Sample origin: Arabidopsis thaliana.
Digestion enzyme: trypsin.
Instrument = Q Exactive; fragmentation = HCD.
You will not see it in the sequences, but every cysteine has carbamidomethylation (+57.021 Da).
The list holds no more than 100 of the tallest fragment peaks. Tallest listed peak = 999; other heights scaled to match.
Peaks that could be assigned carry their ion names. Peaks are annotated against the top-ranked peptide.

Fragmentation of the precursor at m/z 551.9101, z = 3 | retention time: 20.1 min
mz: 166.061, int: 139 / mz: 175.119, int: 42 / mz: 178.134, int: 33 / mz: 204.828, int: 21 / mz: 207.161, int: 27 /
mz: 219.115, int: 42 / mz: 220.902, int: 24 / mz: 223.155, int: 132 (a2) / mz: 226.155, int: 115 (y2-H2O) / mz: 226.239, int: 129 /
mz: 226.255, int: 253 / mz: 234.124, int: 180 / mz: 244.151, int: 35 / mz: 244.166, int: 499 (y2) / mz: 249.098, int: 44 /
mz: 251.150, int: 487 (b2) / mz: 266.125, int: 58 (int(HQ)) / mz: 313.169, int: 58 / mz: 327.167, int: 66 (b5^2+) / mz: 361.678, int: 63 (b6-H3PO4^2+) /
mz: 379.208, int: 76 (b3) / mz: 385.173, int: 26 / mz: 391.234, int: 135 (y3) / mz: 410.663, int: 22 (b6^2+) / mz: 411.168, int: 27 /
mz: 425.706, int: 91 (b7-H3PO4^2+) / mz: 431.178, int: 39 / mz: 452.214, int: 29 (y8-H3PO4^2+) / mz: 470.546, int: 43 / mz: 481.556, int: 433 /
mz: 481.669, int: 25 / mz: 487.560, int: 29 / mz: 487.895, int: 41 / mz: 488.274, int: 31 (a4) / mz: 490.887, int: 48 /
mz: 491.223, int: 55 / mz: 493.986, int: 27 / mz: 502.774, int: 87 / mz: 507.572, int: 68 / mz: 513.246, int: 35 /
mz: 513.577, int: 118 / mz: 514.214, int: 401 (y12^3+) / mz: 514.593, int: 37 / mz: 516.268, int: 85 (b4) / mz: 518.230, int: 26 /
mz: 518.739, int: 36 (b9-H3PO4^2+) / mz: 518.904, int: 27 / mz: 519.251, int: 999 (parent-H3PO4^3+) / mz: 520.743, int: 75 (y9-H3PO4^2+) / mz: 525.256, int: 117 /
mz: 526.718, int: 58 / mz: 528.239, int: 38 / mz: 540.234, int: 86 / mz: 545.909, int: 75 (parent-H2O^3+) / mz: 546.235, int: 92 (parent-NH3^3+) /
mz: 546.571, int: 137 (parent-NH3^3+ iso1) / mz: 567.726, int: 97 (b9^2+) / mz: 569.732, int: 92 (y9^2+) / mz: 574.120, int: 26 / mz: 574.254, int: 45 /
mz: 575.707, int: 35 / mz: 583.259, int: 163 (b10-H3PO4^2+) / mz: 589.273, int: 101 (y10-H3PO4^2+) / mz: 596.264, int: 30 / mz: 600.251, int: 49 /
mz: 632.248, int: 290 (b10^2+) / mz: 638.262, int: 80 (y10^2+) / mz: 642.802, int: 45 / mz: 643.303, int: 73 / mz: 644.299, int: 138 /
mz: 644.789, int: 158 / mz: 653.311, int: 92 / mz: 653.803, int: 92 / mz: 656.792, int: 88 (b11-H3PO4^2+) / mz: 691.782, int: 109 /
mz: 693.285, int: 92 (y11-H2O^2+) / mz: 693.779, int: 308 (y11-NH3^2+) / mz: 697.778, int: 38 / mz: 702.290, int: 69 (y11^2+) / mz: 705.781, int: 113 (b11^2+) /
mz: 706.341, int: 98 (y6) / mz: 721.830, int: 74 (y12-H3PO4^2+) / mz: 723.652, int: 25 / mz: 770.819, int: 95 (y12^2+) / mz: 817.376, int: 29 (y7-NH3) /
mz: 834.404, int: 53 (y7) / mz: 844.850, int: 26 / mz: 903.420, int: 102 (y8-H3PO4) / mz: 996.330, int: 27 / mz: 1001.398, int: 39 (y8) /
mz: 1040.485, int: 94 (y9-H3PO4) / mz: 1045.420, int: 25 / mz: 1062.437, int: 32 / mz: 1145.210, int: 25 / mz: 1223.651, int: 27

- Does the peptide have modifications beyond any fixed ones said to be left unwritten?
  Yes. Modification(s): phosphorylation on S6.

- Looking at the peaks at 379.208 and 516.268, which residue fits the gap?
  Between the peaks lies a gap of 137.060, matching histidine (H), for which the residue mass is 137.059.

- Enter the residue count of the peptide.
  Its length is 13 residues.

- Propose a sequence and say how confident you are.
  LHQHHS(ph)QGEEFPK
ID confidence: firm